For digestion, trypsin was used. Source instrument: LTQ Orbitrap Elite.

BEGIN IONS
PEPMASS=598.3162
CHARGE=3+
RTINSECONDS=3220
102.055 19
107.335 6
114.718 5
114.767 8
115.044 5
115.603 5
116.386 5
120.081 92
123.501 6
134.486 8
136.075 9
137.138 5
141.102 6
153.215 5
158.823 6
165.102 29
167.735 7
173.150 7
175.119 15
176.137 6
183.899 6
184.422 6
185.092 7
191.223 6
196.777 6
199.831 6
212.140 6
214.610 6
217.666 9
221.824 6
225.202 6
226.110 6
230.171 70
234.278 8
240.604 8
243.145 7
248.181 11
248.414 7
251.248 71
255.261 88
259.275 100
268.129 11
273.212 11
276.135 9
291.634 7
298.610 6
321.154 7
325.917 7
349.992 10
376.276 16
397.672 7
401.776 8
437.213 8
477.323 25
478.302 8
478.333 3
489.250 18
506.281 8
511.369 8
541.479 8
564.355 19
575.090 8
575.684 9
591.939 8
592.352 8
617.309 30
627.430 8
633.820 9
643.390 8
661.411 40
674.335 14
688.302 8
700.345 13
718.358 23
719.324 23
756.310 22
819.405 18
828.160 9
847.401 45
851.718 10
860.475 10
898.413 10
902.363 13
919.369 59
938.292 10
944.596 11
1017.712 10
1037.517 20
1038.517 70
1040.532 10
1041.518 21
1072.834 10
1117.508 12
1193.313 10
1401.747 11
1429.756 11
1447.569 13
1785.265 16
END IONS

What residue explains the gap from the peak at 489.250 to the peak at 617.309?
Spacing 128.059 -> glutamine (Q), residue mass 128.059.

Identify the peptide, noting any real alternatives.
[+229.1629]-GDSQTEPTSPSTK[+229.1629]
Probability: 99%

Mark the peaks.
102.055: imm(E), 230.171: intact tag, 376.276: y1+, 477.323: y2+, 489.250: b3+, 564.355: y3+, 617.309: b4+, 661.411: y4+, 700.345: b5-H2O+, 718.358: b5+, 819.405: a6+, 847.401: b6+

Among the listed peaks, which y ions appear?
y1, y2, y3 and y4.

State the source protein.
Pyridoxal-dependent decarboxylase domain-containing protein 1 (MGAL_10B068732, A0A8B6GC89), residues 813 to 825.

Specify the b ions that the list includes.
b3, b4, b5 and b6.

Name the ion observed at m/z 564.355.
For m/z 564.355, the assignment is y3+: the last 3 residues (STK), charge 1+.